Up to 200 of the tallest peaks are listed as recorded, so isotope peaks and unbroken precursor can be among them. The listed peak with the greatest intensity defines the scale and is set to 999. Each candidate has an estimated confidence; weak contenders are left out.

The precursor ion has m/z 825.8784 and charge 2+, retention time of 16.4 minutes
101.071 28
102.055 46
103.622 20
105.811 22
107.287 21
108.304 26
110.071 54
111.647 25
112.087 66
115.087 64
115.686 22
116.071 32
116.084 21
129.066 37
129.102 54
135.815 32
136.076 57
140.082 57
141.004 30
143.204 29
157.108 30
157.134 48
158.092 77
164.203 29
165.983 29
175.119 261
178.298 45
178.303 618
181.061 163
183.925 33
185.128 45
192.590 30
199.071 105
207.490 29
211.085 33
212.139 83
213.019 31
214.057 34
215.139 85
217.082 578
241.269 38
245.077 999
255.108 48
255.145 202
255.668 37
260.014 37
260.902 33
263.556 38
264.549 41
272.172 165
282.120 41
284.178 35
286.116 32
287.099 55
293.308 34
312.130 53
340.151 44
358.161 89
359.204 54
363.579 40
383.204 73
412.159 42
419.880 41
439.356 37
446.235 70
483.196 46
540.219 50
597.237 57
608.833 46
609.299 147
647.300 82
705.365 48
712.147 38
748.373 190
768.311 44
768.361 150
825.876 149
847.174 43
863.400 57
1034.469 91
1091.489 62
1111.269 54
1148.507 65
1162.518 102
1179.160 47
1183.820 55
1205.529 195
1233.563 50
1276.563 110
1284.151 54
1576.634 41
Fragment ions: 101.071 is int. AG-CO, 102.055 is E immonium, 112.087 is R-NH3 immonium, 129.066 is int. AG, 136.076 is Y immonium, 157.108 is y1-H2O+, 157.134 is int. LA-CO, 158.092 is y1-NH3+, 175.119 is y1+, 185.128 is int. LA, 217.082 is a2+, 245.077 is b2+, 255.145 is y2-NH3+, 272.172 is y2+, 287.099 is int. GGGD, 340.151 is b3-H2O+, 358.161 is b3+, 359.204 is y3+, 446.235 is y4+, 609.299 is y5+, 647.300 is y14++, 748.373 is y6-NH3+, 768.361 is y16++, 825.876 is precursor++, 863.400 is y7-NH3+, 1034.469 is y10-NH3+, 1091.489 is y11-NH3+, 1148.507 is y12-NH3+, 1205.529 is b13+, 1276.563 is y14-NH3+
Proposed peptide: DELAGGGGGGDRYSSPR
ID confidence: 0.99
Close rivals: none in contention
Mods: none | Theoretical neutral mass: 1649.7394 Da | Mass error: +1.7 ppm | Explained intensity: 56% | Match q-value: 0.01 | From protein: RanBP2-type domain-containing protein (O3P69_004915, A0AAW0UFL2) | Protein positions: 177-193 | Organism: Scylla paramamosain | Precursor neutral mass: 1649.742 Da | Residues the ladder does not order: A4-R12

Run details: Sample organism: Scylla paramamosain. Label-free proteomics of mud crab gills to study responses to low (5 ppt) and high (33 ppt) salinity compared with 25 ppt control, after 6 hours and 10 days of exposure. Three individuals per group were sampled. Proteolysis was carried out with trypsin. Acquired on Orbitrap Fusion Lumos with HCD.